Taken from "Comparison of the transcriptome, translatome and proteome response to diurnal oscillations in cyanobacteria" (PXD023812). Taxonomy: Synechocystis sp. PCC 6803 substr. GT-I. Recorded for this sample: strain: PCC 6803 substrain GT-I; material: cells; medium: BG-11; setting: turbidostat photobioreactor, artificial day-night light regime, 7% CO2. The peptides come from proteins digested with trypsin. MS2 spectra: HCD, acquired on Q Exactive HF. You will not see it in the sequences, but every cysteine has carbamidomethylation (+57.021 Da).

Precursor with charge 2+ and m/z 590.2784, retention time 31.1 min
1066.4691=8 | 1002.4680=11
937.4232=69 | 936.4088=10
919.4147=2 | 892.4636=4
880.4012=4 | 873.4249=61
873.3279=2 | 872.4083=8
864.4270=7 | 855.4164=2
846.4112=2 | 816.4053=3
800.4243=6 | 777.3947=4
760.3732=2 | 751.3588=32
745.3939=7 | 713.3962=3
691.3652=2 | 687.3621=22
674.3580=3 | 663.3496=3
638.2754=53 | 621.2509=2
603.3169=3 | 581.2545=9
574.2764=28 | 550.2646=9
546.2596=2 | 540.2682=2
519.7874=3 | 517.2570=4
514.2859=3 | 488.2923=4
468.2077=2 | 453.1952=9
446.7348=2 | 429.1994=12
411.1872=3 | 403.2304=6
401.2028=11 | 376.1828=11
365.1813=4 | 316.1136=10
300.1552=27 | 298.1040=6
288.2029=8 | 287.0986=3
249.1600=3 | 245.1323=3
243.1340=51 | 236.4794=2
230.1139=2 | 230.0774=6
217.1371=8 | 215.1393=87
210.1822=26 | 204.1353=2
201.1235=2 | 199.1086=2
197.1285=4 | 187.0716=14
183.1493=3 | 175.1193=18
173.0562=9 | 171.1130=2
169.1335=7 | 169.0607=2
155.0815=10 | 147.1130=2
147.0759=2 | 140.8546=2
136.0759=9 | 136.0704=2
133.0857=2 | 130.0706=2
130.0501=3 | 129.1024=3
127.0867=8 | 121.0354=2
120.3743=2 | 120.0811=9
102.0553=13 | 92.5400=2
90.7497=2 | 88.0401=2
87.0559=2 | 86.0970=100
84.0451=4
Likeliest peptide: LEGELGQM(+15.99)MR
P(correct): 50%
Close rivals: LEGELGQMM(+15.99)R (45%)
Protein: Slr0848 protein (slr0848, Q55436)
Protein positions: 216-225
Taxon: Synechocystis sp.
Observed mass: 1178.542 Da
Identified fragments under the best match: 86.0970 imm L/I; 215.1393 a2; 937.4232 y8; 873.4249 y8-CH4SO; 638.2754 y5; 243.1340 b2; 751.3588 y6; 574.2764 y5-CH4SO; 300.1552 b3; 687.3621 y6-CH4SO; 175.1193 y1; 187.0716 internal EG; 102.0553 imm E; 429.1994 b4; 1002.4680 y9-CH4SO; 376.1828 y6(2+); 401.2028 a4; 316.1136 internal EGE; 581.2545 y4; 453.1952 y3; 1066.4691 y9; 298.1040 internal EGE-H2O; 880.4012 y7; 84.0451 imm E-H2O; 517.2570 y4-CH4SO; 411.1872 b4-H2O; 816.4053 y7-CH4SO; 919.4147 y8-H2O; 169.0607 internal EG-H2O; 621.2509 y5-NH3; 171.1130 internal LG